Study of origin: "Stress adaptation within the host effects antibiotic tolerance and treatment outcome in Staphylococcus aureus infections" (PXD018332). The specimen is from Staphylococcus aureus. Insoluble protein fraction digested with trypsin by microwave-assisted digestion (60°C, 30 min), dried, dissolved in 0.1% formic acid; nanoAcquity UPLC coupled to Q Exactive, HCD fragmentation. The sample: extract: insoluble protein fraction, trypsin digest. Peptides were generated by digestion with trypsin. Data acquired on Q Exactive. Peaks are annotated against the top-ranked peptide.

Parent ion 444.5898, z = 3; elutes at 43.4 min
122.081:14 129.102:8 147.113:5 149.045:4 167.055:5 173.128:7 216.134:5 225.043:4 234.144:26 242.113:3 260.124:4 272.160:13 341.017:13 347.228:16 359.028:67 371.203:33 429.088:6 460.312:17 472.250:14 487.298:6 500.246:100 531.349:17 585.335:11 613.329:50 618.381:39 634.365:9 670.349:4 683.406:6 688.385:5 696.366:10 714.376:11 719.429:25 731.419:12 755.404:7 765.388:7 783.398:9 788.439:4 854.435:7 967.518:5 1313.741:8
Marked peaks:
- 147.113: y1+ +K
- 234.144: y2+ +S
- 347.228: y3+ +I
- 460.312: y4+ +L
- 531.349: y5+ +A
- 618.381: y6+ +S
- 719.429: y7+ +T
- 371.203: b3+ +RVD
- 500.246: b4+ +E
- 613.329: b5+ +L
- 714.376: b6+ +T
- 129.102: y1-H2O+
- 216.134: y2-H2O+
- 242.113: b4-NH3++
- 696.366: b6-H2O+
- 783.398: b7-H2O+
- 854.435: b8-H2O+
- 967.518: b9-H2O+
- 472.250: a4+
- 585.335: a5+
- 260.124: int. TSA
- 272.160: int. SAL
Top hit: RVDELTSALISK [0.99]
PTMs: none | Chemical formula: C57H102N16O20 | Calculated monoisotopic mass: 1330.7456 Da | From protein: DEAD-box ATP-dependent RNA helicase CshA (cshA, Q99SH6) | Residues: 252-263 | Species: Staphylococcus aureus | Neutral mass: 1330.748 Da